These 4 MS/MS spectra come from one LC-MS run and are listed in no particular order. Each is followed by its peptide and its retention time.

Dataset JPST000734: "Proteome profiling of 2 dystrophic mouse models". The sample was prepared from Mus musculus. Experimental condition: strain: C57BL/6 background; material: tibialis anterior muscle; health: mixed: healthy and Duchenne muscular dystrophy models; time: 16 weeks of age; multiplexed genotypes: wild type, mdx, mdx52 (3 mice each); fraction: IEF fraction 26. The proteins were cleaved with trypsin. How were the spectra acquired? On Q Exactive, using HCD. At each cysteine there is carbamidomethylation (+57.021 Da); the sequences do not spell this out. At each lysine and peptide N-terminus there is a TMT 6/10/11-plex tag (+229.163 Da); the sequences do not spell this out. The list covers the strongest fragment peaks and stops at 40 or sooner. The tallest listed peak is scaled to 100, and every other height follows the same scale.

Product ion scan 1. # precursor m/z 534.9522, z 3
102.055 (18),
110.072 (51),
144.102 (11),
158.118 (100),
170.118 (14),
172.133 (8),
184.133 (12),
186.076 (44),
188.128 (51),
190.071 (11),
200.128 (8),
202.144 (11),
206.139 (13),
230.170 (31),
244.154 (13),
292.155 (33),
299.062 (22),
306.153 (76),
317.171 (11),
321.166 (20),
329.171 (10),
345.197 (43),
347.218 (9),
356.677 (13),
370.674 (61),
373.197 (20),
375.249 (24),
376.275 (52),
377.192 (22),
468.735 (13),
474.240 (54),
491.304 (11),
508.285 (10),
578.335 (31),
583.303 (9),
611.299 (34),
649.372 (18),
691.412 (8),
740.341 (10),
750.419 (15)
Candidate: N[Deamidated]EHELTASDK
Reliability: 99%
Marked peaks: 102.055 imm. E, 110.072 imm. H, 230.170 cleaved tag, 306.153 b3^2+, 345.197 b1, 370.674 b4^2+, 376.275 y1, 468.735 b6-H2O^2+, 474.240 b2, 491.304 y2, 578.335 y3, 583.303 a3, 611.299 b3, 649.372 y4, 740.341 b4, 750.419 y5
Elution time: 26.6 minutes

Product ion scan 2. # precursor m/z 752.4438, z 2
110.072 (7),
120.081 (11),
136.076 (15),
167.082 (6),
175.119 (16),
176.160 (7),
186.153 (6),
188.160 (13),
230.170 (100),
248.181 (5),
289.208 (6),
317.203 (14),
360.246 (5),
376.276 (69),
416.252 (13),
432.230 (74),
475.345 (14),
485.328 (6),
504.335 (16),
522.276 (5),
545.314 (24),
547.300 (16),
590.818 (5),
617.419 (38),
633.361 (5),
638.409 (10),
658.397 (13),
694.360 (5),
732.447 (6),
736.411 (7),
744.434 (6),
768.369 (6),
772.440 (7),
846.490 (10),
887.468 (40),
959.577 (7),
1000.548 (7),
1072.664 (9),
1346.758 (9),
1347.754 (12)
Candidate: SDLLNDLQK
Reliability: 99%
Marked peaks: 230.170 cleaved tag, 289.208 a1, 317.203 b1, 376.276 y1, 432.230 b2, 504.335 y2, 545.314 b3, 617.419 y3, 658.397 b4, 732.447 y4, 772.440 b5, 846.490 y5, 887.468 b6, 959.577 y6, 1000.548 b7, 1072.664 y7
Elution time: 50.5 minutes

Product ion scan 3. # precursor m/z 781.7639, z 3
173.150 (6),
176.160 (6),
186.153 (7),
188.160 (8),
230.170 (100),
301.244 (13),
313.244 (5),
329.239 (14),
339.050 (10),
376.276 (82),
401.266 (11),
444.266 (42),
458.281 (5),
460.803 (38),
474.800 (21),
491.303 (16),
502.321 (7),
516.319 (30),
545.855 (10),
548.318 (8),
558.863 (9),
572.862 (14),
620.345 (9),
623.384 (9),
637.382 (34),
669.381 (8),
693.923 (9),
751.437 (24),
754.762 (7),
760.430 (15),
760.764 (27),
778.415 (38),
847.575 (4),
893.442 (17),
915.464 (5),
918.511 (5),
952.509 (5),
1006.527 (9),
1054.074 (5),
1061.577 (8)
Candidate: VDKFM[Oxidation]IELDGTEN[Deamidated]K
Reliability: 99%
Marked peaks: 230.170 cleaved tag, 301.244 a1, 329.239 b1, 376.276 y1, 401.266 b3^2+, 444.266 b2, 474.800 b4^2+, 491.303 y2, 548.318 b5^2+, 620.345 y3, 669.381 b7^2+, 760.430 parent-CH4SO^3+, 760.764 parent-CH4SO^3+ isotope, 778.415 y5, 893.442 y6, 1006.527 y7
Elution time: 49.7 minutes

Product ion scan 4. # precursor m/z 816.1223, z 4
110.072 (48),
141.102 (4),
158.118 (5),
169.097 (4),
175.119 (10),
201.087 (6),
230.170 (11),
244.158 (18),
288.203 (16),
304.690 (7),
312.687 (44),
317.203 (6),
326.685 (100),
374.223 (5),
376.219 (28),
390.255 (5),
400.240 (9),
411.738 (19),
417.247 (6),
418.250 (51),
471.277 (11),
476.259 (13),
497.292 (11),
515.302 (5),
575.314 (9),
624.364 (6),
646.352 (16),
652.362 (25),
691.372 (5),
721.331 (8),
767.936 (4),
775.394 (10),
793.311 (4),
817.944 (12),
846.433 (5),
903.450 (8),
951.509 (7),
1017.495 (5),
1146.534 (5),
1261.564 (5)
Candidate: STPHVAEPAENEHDEQDENGAEASAELR
Reliability: 99%
Marked peaks: 110.072 imm. H, 141.102 int. PA-CO, 169.097 int. PA, 175.119 y1, 201.087 int. AE, 230.170 cleaved tag, 288.203 y2, 317.203 b1, 326.685 b4^2+, 376.219 b5^2+, 390.255 a2, 400.240 b2-H2O, 411.738 b6^2+, 417.247 y3, 418.250 b2, 476.259 b7^2+, 497.292 b3-H2O, 515.302 b3, 575.314 y5, 624.364 a4, 646.352 y6, 652.362 b4, 775.394 y7, 846.433 y8, 903.450 y9, 951.509 b7, 1017.495 y10, 1146.534 y11, 1261.564 y12
Elution time: 28.0 minutes